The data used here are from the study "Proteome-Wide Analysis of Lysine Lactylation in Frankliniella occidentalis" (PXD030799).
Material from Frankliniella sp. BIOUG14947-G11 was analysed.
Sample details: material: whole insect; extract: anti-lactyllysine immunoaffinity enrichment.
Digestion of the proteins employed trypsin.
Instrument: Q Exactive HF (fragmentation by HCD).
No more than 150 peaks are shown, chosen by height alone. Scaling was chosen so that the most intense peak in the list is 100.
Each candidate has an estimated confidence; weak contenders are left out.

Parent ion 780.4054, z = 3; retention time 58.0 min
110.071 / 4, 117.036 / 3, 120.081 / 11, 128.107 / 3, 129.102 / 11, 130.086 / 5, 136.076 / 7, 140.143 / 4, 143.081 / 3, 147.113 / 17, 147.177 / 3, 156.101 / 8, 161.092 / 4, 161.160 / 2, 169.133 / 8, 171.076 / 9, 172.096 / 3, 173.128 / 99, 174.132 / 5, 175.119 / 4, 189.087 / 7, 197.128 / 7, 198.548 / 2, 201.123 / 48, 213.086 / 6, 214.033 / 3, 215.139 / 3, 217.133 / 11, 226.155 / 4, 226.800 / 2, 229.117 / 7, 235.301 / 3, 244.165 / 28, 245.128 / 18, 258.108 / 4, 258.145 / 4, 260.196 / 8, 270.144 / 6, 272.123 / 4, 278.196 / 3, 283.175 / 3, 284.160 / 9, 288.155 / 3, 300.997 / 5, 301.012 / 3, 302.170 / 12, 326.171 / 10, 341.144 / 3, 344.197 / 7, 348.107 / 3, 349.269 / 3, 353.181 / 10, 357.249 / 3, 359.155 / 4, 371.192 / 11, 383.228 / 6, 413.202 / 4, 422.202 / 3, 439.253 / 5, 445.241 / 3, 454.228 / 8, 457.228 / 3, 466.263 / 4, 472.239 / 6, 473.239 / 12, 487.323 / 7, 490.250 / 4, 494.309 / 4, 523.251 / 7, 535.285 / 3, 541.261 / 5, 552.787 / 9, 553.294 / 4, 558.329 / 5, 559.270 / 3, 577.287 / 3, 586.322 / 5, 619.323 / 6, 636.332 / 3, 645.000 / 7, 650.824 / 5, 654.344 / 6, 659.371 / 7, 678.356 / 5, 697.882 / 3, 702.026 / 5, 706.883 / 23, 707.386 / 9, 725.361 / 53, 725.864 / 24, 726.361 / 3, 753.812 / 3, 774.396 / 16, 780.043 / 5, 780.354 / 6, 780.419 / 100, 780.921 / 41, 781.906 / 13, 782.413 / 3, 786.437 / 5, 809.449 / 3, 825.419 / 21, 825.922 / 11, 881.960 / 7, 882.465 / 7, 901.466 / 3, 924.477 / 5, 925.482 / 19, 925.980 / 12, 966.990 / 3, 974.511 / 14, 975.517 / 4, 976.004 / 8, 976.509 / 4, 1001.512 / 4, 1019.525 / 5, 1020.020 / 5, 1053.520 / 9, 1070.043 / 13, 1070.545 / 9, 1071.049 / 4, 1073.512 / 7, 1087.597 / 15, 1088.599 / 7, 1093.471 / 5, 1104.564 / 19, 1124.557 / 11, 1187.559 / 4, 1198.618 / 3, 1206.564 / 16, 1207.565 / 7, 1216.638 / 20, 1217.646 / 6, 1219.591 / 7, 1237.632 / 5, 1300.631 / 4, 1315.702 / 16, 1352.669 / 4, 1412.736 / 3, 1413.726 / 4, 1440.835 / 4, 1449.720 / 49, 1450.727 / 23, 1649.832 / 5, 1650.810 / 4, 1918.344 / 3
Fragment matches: 147.113 -> y1; 244.165 -> y2; 357.249 -> y3; 494.309 -> y4; 809.449 -> y6; 924.477 -> y7; 1053.520 -> y8; 1124.557 -> y9; 1237.632 -> y10; 619.323 -> y10++; 1352.669 -> y11; 1449.720 -> y12; 725.361 -> y12++; 1649.832 -> y14; 825.419 -> y14++; 881.960 -> y15++; 925.482 -> y16++; 976.004 -> y17++; 1019.525 -> y18++; 1070.043 -> y19++; 201.123 -> b2; 302.170 -> b3; 490.250 -> b5; 577.287 -> b6; 129.102 -> y1-H2O; 130.086 -> y1-NH3; 226.155 -> y2-H2O; 454.228 -> y7-NH3++; 966.990 -> y17-H2O++; 284.160 -> b3-H2O; 371.192 -> b4-H2O; 472.239 -> b5-H2O; 559.270 -> b6-H2O; 173.128 -> a2; 774.396 -> precursor-H2O+++; 161.092 -> internal-TS-CO; 171.076 -> internal-TS-H2O; 189.087 -> internal-TS; 197.128 -> internal-IT-H2O; 213.086 -> internal-PD; 215.139 -> internal-IT; 229.117 -> internal-DL; 270.144 -> internal-SLS-H2O; 288.155 -> internal-SLS; 326.171 -> internal-LPD; 413.202 -> internal-SLPD; 439.253 -> internal-LPDL; 110.071 -> imm H; 174.132 -> a2 iso1; 725.864 -> y12++ iso1; 726.361 -> y12++ iso2; 825.922 -> y14++ iso1; 882.465 -> y15++ iso1; 925.980 -> y16++ iso1; 976.509 -> y17++ iso1; 1020.020 -> y18++ iso1; 1070.545 -> y19++ iso1; 1071.049 -> y19++ iso2; 1450.727 -> y12 iso1
Likeliest peptide: SITSTSLSLPDLAEDK(+72.02)DHIPK
Reliability: 85%
Could also be: other (confidence 15%)
Modified residues: lactylation on K16
Bonds covered: 17 of 20
Precursor neutral mass: 2338.194 Da
Residues the ladder does not order: S1-I2, S8-L9, K16-D17